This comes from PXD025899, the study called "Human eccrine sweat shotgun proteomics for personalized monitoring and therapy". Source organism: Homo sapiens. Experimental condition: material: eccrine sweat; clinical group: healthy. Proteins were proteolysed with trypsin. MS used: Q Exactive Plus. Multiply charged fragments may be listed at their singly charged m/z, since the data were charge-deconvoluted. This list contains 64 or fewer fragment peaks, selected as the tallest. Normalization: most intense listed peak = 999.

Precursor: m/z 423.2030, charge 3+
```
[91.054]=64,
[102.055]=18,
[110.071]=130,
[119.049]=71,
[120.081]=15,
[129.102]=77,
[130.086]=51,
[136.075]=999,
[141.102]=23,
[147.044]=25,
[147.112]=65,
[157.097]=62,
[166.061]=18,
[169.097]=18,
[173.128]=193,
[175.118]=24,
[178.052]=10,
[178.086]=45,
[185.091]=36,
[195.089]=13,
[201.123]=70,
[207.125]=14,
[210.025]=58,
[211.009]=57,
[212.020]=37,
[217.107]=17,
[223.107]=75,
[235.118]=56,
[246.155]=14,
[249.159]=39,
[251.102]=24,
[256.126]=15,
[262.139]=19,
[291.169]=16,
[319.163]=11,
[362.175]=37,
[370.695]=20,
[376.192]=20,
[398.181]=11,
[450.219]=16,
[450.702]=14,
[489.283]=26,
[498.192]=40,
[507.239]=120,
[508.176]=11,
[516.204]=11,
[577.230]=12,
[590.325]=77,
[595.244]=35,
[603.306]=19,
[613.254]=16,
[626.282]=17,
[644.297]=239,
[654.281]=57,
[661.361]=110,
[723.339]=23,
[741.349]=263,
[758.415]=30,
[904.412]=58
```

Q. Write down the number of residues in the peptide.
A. 11 residues in total.

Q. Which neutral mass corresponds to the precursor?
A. Take the m/z, subtract 1.00728, multiply what remains by 3, and you get 1266.587 Da.

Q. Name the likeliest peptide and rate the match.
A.
  YSIYPHGSTDK (near certain, 99%)

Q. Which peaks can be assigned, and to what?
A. 110.071 imm. H, 129.102 y1-H2O, 130.086 y1-NH3, 136.075 imm. Y, 147.112 y1, 173.128 SI-CO internal, 195.089 HG internal, 201.123 SI internal, 207.125 PH-CO internal, 223.107 a2, 235.118 PH internal, 251.102 b2, 262.139 y2, 362.175 y7-H2O++, 398.181 YPH internal, 450.219 y4, 507.239 y5, 595.244 PHGSTD internal, 626.282 y6-H2O, 644.297 y6, 723.339 y7-H2O, 741.349 y7, 904.412 y8

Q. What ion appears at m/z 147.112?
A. The ion y1 accounts for m/z 147.112: the last residue (K), charge 1+.